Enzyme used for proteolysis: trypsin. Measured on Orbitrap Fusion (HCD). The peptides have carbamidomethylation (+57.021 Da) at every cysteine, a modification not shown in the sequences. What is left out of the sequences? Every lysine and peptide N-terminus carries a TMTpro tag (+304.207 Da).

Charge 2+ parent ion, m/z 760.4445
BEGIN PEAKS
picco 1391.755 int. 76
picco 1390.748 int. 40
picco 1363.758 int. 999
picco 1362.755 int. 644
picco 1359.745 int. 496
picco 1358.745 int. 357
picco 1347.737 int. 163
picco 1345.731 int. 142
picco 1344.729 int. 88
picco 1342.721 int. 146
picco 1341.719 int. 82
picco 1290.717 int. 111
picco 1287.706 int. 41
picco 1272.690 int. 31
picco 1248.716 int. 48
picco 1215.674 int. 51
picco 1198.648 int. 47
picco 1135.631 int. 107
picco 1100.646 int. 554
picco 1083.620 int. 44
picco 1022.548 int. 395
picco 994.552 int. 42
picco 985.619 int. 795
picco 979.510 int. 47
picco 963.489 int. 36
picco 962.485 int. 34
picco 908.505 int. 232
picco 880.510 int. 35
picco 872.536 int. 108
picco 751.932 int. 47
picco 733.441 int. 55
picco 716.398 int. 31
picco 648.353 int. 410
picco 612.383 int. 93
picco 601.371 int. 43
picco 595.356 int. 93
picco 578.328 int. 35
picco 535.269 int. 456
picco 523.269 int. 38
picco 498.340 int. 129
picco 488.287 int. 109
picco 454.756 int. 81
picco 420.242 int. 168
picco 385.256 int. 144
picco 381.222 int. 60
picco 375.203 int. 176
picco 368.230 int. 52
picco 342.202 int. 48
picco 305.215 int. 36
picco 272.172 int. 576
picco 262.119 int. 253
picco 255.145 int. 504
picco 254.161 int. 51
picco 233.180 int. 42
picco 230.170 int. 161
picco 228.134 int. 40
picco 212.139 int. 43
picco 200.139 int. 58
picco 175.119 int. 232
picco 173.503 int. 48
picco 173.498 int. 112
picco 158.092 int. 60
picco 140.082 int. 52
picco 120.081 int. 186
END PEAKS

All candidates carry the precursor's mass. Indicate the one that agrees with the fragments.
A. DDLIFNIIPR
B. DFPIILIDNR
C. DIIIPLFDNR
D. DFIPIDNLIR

A

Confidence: 0.99
Ions assigned: 985.619 is y8 | 272.172 is y2 | 1100.646 is y9 | 255.145 is y2-NH3 | 535.269 is b2 | 648.353 is b3 | 1022.548 is b6 | 262.119 is int(FN) | 175.119 is y1 | 908.505 is b5 | 120.081 is imm. F | 375.203 is int(IFN) | 420.242 is b1 | 385.256 is y3 | 498.340 is y4 | 488.287 is int(LIFN) | 872.536 is y7 | 1135.631 is b7 | 612.383 is y5 | 595.356 is y5-NH3 | 158.092 is y1-NH3 | 200.139 is int(NI-CO) | 368.230 is y3-NH3 | 254.161 is y2-H2O | 342.202 is int(DLI) | 1248.716 is b8 | 751.932 is precursor-NH3^2 | 1083.620 is y9-NH3 | 994.552 is a6 | 228.134 is int(NI) | 305.215 is cleaved tag | 880.510 is a5